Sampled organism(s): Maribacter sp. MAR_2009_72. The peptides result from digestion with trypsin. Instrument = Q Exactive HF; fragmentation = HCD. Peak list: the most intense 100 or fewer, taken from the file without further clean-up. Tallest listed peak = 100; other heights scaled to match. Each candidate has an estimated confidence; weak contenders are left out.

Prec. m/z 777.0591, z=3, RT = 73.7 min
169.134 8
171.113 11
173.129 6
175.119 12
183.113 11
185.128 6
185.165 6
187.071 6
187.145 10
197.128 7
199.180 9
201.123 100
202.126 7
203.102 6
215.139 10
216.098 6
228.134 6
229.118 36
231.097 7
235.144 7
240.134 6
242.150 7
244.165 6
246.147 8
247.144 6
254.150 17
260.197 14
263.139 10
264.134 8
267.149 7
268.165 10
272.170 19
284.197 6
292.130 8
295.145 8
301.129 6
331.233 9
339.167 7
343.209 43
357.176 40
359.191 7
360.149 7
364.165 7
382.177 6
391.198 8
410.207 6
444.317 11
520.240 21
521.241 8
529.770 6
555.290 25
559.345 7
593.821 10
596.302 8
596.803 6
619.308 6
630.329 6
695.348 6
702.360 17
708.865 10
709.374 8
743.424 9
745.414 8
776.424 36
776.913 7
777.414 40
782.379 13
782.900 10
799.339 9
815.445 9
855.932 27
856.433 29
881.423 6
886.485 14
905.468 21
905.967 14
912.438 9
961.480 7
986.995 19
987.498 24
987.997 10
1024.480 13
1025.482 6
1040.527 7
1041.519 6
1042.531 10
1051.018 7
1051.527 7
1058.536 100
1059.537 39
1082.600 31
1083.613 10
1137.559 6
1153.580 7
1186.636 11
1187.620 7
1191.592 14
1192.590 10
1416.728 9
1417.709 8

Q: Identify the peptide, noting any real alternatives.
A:
- DLQYVFFSE(me)KPSEADDLAIK	0.90

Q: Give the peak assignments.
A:
internal-LA: 185.128
internal-AD: 187.071
a2: 201.123
a2 isotope: 202.126
internal-SE(me)-CO: 203.102
b2: 229.118
internal-SE(me): 231.097
internal-YV-CO: 235.144
internal-LQ: 242.150
internal-VF: 247.144
y2: 260.197
internal-YV: 263.139
internal-QY-CO: 264.134
internal-FF-CO: 267.149
internal-QY: 292.130
internal-FF: 295.145
y3: 331.233
b3-H2O: 339.167
b3: 357.176
internal-SE(me)K: 359.191
internal-FFS-H2O: 364.165
internal-FFS: 382.177
internal-QYV: 391.198
internal-YVF: 410.207
y4: 444.317
b4: 520.240
b4 isotope: 521.241
y10 2+: 529.770
y5: 559.345
y11 2+: 593.821
b5: 619.308
y13 2+: 708.865
y7: 745.414
y15 2+: 855.932
y15 2+ isotope: 856.433
y16 2+: 905.468
y16 2+ isotope: 905.967
y9: 961.480
y17 2+: 986.995
y17 2+ isotope: 987.498
y17 2+ 2nd isotope: 987.997
y10-H2O: 1040.527
y18 2+: 1051.018
y18 2+ isotope: 1051.527
y10: 1058.536
y10 isotope: 1059.537
y11: 1186.636
y13: 1416.728